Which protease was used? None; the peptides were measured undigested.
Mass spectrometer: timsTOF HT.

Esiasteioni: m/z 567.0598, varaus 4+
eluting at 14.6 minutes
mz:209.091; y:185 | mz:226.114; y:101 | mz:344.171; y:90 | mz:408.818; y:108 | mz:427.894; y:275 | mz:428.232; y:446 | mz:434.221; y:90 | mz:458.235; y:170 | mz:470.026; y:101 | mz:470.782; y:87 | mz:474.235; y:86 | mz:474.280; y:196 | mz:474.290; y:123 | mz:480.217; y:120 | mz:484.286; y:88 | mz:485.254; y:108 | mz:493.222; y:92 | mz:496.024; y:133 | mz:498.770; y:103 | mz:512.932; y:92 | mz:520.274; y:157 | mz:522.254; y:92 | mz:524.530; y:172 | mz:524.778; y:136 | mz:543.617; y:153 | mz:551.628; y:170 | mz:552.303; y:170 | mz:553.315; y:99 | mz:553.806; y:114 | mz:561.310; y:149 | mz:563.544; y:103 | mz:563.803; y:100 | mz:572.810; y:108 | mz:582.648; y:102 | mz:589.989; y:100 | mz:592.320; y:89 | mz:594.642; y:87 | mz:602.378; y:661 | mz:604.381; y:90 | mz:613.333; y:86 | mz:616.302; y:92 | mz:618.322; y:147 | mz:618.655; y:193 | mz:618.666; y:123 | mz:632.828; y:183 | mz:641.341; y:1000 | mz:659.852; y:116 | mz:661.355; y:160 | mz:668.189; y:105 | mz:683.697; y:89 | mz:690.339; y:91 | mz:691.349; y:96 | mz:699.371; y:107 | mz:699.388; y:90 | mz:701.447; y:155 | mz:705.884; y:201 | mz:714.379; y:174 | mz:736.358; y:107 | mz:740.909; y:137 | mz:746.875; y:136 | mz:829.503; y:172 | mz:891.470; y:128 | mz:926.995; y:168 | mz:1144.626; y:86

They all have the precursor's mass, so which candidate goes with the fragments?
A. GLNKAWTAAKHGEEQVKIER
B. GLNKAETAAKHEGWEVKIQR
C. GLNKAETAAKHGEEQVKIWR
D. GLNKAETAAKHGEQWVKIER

C, peptide GLNKAETAAKHGEEQVKIWR. Number of matched b and y ions: 5 for A, 14 for B, 19 for C and 14 for D.

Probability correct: 0.99
Fragment matches:
  641.341 y10++
  602.378 y4+
  427.894 y10+++
  474.280 y3+
  618.655 y16+++ M+1
  632.828 y10-NH3++
  714.379 b7+
  524.530 y18++++
  829.503 y6+
  551.628 y14+++
  552.303 b11-H2O++
  926.995 y16++
  701.447 y5+
  561.310 b11++
  618.322 y16+++
  740.909 y12++
  524.778 y18++++ M+1
  496.024 y17++++
  891.470 y15++
  572.810 y9++
  563.803 y9-H2O++
  522.254 b15+++
  344.171 y2-NH3+
  484.286 b5+
  594.642 y15+++
  613.333 b6+
  1144.626 y9+